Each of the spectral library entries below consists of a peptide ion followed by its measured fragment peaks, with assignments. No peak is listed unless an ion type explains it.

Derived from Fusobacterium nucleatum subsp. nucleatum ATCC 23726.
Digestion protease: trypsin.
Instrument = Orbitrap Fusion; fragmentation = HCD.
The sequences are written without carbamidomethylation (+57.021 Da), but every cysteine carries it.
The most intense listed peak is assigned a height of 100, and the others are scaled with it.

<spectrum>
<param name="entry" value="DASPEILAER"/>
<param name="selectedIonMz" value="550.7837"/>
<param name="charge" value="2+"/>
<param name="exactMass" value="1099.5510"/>
<mz>157.098 158.093 159.077 167.082 173.092 175.119 185.093 187.072 199.108 201.087 215.140 227.103 243.135 246.109 256.094 274.104 287.136 296.125 304.163 314.136 340.188 358.173 375.200 405.230 414.236 427.220 448.747 453.273 471.257 488.284 601.368 712.401 730.411 810.440 827.464 914.496</mz>
<intensity>9 3 55 3 3 29 10 59 26 6 4 51 4 5 4 11 5 13 7 13 20 6 31 5 39 3 5 4 5 63 94 10 64 3 100 19</intensity>
<assignment>"int. SP-CO" "y1-NH3" "a2" "int. SP-H2O" "int. AE-CO" "y1" "int. SP" "b2" "int. PE-CO" "int. AE" "int. EI-CO" "int. PE" "int. EI" "a3" "b3-H2O" "b3" "y2-NH3" "int. SPE-H2O" "y2" "int. SPE" "int. PEI" "y3-NH3" "y3" "y7-H2O^2+" "y7^2+" "int. SPEI" "y8-H2O^2+" "int. PEIL" "y4-NH3" "y4" "y5" "y6-H2O" "y6" "y7-NH3" "y7" "y8"</assignment>
</spectrum>
Match confidence: 0.99

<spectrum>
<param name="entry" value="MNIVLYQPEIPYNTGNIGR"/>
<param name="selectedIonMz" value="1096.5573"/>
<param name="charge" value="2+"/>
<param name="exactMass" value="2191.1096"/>
<mz>185.165 200.140 213.160 227.103 228.135 232.141 246.091 249.160 277.155 292.130 327.204 331.180 340.188 359.176 376.224 405.214 430.249 440.287 441.218 458.245 516.288 543.334 554.303 571.329 617.339 734.393 974.473 991.498 1104.582 1233.623 1312.673 1313.663 1330.677 1440.725 1441.714 1458.735 1621.799 1734.884</mz>
<intensity>4 3 7 4 6 3 47 8 7 6 9 3 3 48 3 3 5 4 3 16 4 3 3 6 4 3 6 43 12 4 3 7 100 4 11 15 18 8</intensity>
<assignment>"int. IV-CO" "int. NI-CO" "int. IV" "int. PE" "int. NI" "y2" "b2" "int. LY-CO" "int. LY" "int. YQ" "int. NIV" "a3" "int. PEI" "b3" "int. VLY" "int. LYQ" "a4" "int. NIVL" "b4-NH3" "b4" "y5" "a5" "b5-NH3" "b5" "y6" "b6" "y9-NH3" "y9" "y10" "y11" "y12-H2O" "y12-NH3" "y12" "y13-H2O" "y13-NH3" "y13" "y14" "y15"</assignment>
</spectrum>
Match confidence: 0.90

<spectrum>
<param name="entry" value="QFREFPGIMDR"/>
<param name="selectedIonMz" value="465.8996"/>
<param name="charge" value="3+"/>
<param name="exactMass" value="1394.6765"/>
<mz>143.118 155.082 157.109 158.093 171.113 175.119 207.616 247.075 259.108 268.166 272.138 273.120 290.147 344.677 345.673 404.161 415.210 421.187 422.709 432.236 514.233 516.257 533.284 534.273 543.269 544.253 560.783 561.279 591.293 634.317 680.352 688.345 690.339 691.322 708.347 817.401 834.427 844.410 845.397 862.421</mz>
<intensity>9 14 4 12 6 81 4 7 5 7 16 20 14 11 9 16 26 65 5 12 4 29 18 26 6 42 3 28 100 6 39 41 10 27 22 9 11 6 19 18</intensity>
<assignment>"int. GI-CO" "int. PG" "y1-H2O" "y1-NH3" "int. GI" "y1" "b3-H2O^2+" "int. MD" "b2-NH3" "int. PGI" "y2-H2O" "y2-NH3" "y2" "y6^2+" "b5-H2O^2+" "y3-NH3" "b3-NH3" "y3" "b7-H2O^2+" "b3" "int. PGIMD" "y4-H2O" "a4" "y4" "b4-H2O" "b4-NH3" "y9^2+" "b4" "y5" "y10^2+" "a5" "y6" "b5-H2O" "b5-NH3" "b5" "y7-H2O" "a7" "b7-H2O" "b7-NH3" "b7"</assignment>
</spectrum>
Match confidence: 0.99

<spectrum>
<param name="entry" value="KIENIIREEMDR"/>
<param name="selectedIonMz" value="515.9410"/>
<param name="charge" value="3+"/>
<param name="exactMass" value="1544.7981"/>
<mz>158.093 175.119 200.140 214.192 215.139 224.176 225.160 226.083 228.135 242.187 243.135 244.093 273.120 339.167 357.178 404.161 418.191 421.188 468.246 470.262 474.733 510.266 531.276 550.231 579.784 588.297 643.814 652.818 661.263 679.273 700.356 700.849 709.361 818.348 931.432 1044.516 1158.558 1287.602</mz>
<intensity>5 44 11 3 6 2 3 3 3 2 6 9 4 2 10 2 3 20 2 2 5 6 5 6 4 25 12 87 3 10 2 3 100 12 12 3 4 3</intensity>
<assignment>"y1-NH3" "y1" "int. NI-CO" "a2" "int. IE-CO" "b2-H2O" "b2-NH3" "int. EN-H2O" "int. NI" "b2" "int. IE" "int. EN" "y2-NH3" "int. IEN-H2O" "int. IEN" "y3-NH3" "y6^2+" "y3" "b4-NH3" "int. IENI" "y7^2+" "p-NH3^3+" "y8^2+" "y4" "y9-NH3^2+" "y9^2+" "y10-H2O^2+" "y10^2+" "y5-H2O" "y5" "y11-H2O^2+" "y11-NH3^2+" "y11^2+" "y6-NH3" "y7-NH3" "y8-NH3" "y9-NH3" "y10-NH3"</assignment>
</spectrum>
Match confidence: 0.99

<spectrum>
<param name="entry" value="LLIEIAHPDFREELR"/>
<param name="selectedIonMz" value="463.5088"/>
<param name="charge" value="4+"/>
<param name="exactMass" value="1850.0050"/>
<mz>158.093 175.119 181.109 199.181 209.104 215.139 227.176 235.120 243.134 271.177 288.204 322.188 350.147 356.219 417.246 425.233 433.220 451.231 522.760 531.273 562.263 599.802 635.322 645.300 683.352 691.864 747.378 756.390 774.343 832.434 849.459 947.459 1044.512 1061.538</mz>
<intensity>10 60 11 86 25 40 24 4 37 11 64 12 7 9 7 100 7 7 7 69 15 20 34 6 4 42 13 90 9 11 14 6 33 15</intensity>
<assignment>"y1-NH3" "y1" "int. AH-CO" "a2" "int. AH" "int. IE-CO" "b2" "int. HP" "int. IE" "y2-NH3" "y2" "int. IAH" "int. HPD" "int. LIE" "y3" "y6^2+" "int. FRE" "int. EIAH" "y8-NH3^2+" "y8^2+" "int. FREE" "y9^2+" "y10^2+" "int. PDFRE" "y11-NH3^2+" "y11^2+" "y12-H2O^2+" "y12^2+" "int. PDFREE" "y6-NH3" "y6" "y7-NH3" "y8-NH3" "y8"</assignment>
</spectrum>
Match confidence: 0.99